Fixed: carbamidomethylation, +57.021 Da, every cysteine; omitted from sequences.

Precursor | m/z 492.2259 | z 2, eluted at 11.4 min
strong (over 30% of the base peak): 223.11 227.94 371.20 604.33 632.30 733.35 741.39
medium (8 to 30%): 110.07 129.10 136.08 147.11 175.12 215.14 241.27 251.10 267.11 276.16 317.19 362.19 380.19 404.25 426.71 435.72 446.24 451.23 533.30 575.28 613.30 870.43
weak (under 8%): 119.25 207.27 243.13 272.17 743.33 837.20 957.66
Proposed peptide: SYTGEEAAR (confidence 0.99)
Modifications: none; Theoretical neutral mass: 982.4356 Da; Mass error: +1.7 ppm; Intensity explained: 43%; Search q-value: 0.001; Observed mass: 982.437 Da; Stretches of unproven order: S1-Y2
Explained peaks:
ion	m/z
y1	175.12
y3	317.19
y4	446.24
y5	575.28
y6	632.30
y7	733.35
b2	251.10
a2	223.11
imm(Y)	136.08

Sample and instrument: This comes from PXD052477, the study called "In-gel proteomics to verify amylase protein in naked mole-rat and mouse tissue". Species listed for the study: Mus musculus and Heterocephalus glaber. Recorded for this sample: extract: in-gel tryptic digest. The peptides come from proteins digested with trypsin. These are HCD spectra acquired on Orbitrap Exploris 480.